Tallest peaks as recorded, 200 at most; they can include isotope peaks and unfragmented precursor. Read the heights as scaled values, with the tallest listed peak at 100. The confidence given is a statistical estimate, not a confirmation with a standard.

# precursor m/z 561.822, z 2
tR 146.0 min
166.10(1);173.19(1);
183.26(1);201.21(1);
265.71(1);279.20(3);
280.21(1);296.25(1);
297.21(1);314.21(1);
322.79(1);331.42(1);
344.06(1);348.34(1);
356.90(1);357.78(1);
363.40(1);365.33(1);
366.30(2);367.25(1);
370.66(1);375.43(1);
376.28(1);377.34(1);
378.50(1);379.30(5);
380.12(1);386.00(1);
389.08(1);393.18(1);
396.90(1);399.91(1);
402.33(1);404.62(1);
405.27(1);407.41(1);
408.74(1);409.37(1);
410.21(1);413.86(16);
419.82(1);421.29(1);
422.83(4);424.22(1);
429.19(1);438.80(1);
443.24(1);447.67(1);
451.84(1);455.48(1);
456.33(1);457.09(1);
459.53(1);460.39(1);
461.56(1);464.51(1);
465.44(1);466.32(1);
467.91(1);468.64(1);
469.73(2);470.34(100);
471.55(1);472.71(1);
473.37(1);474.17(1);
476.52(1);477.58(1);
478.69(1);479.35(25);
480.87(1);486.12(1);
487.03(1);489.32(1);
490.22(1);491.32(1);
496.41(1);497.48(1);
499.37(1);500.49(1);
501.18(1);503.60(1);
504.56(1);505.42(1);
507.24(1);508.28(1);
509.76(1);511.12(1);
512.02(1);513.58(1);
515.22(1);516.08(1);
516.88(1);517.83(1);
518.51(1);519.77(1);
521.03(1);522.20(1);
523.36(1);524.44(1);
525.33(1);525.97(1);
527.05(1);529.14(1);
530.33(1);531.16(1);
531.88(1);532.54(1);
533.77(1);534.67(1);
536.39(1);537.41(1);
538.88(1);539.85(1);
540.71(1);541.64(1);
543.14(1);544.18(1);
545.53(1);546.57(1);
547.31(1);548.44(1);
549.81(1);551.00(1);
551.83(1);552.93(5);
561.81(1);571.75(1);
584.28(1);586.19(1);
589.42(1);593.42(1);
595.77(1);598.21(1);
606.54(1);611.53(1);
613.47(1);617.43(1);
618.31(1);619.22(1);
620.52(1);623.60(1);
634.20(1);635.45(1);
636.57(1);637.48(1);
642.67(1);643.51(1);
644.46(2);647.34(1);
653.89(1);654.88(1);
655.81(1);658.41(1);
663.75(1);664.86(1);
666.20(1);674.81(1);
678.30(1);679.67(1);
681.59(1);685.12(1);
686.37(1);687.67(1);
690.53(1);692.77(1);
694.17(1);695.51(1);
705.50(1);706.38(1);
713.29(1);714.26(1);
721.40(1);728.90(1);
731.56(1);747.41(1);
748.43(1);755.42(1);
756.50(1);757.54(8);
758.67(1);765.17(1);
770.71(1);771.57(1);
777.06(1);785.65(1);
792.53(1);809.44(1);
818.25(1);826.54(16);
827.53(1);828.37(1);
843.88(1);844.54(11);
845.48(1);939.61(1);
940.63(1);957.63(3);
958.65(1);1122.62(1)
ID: [TMT6plex]-TAQNLSIF
Reliability: 0.99
Modifications: a TMT 6/10/11-plex tag on the N-terminus; Formula: C48[13C]4H84N11[15N]O15; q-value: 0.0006; Neutral mass: 1121.629 Da; Specificity: one end was not made by the enzyme; Order not fixed by the main ion series: T1-N4
Fragment annotation: 279.20: y2+, 366.30: y3+, 367.25: y3+ 13C, 479.35: y4+, 552.93: prec-H2O++, 757.54: b5+, 758.67: b5+ 13C, 826.54: b6-H2O+, 827.53: b6-H2O+ 13C, 844.54: b6+, 845.48: b6+ 13C, 957.63: b7+, 958.65: b7+ 13C

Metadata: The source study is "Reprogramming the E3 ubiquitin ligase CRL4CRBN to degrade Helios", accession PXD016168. Organism: Homo sapiens. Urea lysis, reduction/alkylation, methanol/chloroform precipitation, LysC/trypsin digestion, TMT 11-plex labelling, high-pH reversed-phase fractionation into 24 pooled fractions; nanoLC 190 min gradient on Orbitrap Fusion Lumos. Sample details: run type: fraction series; strain: Jurkat; material: cells; health: T-cell acute lymphoblastic leukemia cell line; time: 4 hours; tmt channels: vehicle (DMSO) x3, ALV1 1 µM, ALV2 1 µM; fraction: 19. Protease for the digest: trypsin. Mass spectrometer: Orbitrap Fusion Lumos. Fragmentation method: CID. Fragment m/z values are accurate only to about 0.5.